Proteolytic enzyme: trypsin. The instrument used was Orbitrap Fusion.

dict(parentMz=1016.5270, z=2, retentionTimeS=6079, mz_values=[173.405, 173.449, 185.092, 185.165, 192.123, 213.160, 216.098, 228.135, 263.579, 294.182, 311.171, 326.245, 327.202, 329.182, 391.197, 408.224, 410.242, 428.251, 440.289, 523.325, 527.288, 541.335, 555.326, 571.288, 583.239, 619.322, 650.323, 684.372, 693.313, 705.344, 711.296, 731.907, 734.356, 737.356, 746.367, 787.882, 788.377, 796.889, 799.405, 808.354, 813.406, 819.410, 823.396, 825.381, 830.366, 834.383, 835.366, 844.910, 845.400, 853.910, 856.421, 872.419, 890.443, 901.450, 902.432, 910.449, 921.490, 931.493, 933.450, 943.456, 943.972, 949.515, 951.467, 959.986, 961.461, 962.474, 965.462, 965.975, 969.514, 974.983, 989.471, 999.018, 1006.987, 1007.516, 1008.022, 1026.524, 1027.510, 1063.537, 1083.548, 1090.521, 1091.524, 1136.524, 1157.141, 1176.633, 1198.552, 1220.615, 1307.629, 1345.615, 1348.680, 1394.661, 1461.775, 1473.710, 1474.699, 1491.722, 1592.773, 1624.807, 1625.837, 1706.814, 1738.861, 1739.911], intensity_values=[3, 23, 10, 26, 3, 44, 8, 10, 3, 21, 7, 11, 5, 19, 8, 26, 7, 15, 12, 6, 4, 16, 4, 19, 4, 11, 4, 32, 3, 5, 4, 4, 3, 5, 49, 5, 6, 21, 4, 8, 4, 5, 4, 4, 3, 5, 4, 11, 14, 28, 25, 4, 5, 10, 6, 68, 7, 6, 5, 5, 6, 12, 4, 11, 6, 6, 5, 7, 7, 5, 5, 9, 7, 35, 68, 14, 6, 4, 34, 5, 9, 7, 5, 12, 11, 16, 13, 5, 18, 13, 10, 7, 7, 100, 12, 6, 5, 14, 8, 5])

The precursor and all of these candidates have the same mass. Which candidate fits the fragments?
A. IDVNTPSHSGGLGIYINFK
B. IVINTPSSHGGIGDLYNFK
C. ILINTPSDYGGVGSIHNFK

Option B. The b and y ion matches total 8 for A, 29 for B and 5 for C.

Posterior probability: 99%
Matched peaks: y14 = 1491.722; y17 2+ = 910.449; precursor-NH3 2+ = 1008.022; y14 2+ = 746.367; b2 = 213.160; precursor-H2O 2+ = 1007.516; y10 = 1083.548; y5 = 684.372; y16 2+ = 853.910; a2 = 185.165; y3 = 408.224; y7 = 856.421; y15 2+ = 796.889; y2 = 294.182; INT internal = 329.182; y4 = 571.288; b14 = 1348.680; y11 = 1220.615; b5 = 541.335; VINT internal = 428.251; y16 = 1706.814; y16-NH3 2+ = 845.400; y9 = 1026.524; y13 = 1394.661; y12 = 1307.629; b12 = 1176.633; b9 = 949.515; b4 = 440.289; y15 = 1592.773; y18 2+ = 959.986; b3 = 326.245; y16-H2O 2+ = 844.910; IN internal = 228.135; y17-H2O 2+ = 901.450; b15 = 1461.775; PS internal = 185.092; NT internal = 216.098; y3-NH3 = 391.197; b17 = 1738.861; y14-NH3 = 1474.699; y14-H2O = 1473.710; y8 = 969.514; INT-H2O internal = 311.171; b5-H2O = 523.325; y15-NH3 2+ = 788.377; b9-H2O = 931.493; y14-H2O 2+ = 737.356; VIN internal = 327.202; y15-H2O 2+ = 787.882; y18-NH3 2+ = 951.467; y6 = 799.405